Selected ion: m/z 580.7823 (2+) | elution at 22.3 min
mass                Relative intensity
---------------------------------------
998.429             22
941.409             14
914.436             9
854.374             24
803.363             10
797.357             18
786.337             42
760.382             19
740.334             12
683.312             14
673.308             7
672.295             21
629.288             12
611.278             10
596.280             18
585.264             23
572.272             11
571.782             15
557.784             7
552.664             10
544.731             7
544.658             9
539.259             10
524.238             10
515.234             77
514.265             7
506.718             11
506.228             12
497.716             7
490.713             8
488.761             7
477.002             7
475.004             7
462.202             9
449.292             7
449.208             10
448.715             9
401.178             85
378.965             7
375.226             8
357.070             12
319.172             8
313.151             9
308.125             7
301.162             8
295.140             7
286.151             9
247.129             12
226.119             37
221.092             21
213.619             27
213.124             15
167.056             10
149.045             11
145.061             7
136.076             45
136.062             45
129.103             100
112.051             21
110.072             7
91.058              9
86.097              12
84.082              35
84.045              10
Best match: REDPSSNKDL
Estimated probability: 0.99
Competing matches: nothing close
Formula: C46H77N15O20
Precursor error: +2.7 ppm
Explained intensity: 40%
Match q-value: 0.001
Source protein: DENN domain-containing protein 5A (DENND5A, Q6IQ26)
Residues: 489-498
Protein's organism: Homo sapiens
Ions assigned: [(247.129, "y(2)"), (375.226, "y(3)"), (760.382, "y(7)"), (286.151, "b(2)"), (401.178, "b(3)"), (585.264, "b(5)"), (672.295, "b(6)"), (786.337, "b(7)"), (914.436, "b(8)"), (515.234, "b(9)^2"), (448.715, "b(8)-18^2"), (449.208, "b(8)-17^2"), (506.228, "b(9)-18^2"), (506.718, "b(9)-17^2"), (571.782, "precursor-18^2"), (572.272, "precursor-17^2"), (514.265, "int(PSSNK)"), (629.288, "int(PSSNKD)"), (84.045, "Imm-E-18"), (84.082, "Imm-K-17"), (86.097, "Imm-L/I")]

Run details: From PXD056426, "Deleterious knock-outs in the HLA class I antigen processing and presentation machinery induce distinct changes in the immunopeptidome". The analysed material came from Homo sapiens. Sample details: strain: HAP1; material: cultured cells; extract: HLA class I immunopeptides (W6/32 immunoprecipitation). The peptides under study were measured in the absence of a protease digestion step. Which instrument and fragmentation? Q Exactive HF and HCD.